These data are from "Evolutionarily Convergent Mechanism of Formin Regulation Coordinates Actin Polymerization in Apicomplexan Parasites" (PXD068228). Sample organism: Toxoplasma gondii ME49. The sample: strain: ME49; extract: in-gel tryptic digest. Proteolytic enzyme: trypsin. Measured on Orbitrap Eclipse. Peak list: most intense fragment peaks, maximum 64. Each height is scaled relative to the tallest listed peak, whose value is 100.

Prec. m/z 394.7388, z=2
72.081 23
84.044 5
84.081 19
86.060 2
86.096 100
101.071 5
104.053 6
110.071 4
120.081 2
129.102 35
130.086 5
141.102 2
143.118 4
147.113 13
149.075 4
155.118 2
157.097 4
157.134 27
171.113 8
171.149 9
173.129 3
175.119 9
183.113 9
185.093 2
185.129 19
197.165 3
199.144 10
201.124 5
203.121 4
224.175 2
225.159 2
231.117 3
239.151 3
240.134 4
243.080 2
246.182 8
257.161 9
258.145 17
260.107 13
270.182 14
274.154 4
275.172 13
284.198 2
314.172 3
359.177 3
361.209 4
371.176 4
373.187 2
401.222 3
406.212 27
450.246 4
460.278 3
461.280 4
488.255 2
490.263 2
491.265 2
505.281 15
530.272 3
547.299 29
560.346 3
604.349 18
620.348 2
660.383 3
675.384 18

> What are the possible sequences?
  IAVVMQK (0.99)

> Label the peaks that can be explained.
72.081 immonium V | 84.044 immonium Q-17 | 84.081 immonium K-17 | 86.096 immonium L/I | 101.071 immonium Q | 104.053 immonium M | 129.102 y1-18 | 130.086 y1-17 | 143.118 internal AV-28 | 147.113 y1 | 157.134 a2 | 171.113 internal AV | 171.149 internal VV-28 | 185.129 b2 | 199.144 internal VV | 203.121 internal VM-28 | 231.117 internal VM | 257.161 y2-18 | 258.145 y2-17 | 260.107 internal MQ | 270.182 internal AVV | 275.172 y2 | 284.198 b3 | 359.177 internal VMQ | 401.222 internal AVVM | 406.212 y3 | 488.255 y4-17 | 505.281 y4 | 604.349 y5 | 675.384 y6

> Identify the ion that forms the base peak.
At m/z 86.096 the ion is immonium L/I, which denotes the immonium ion of leucine or isoleucine.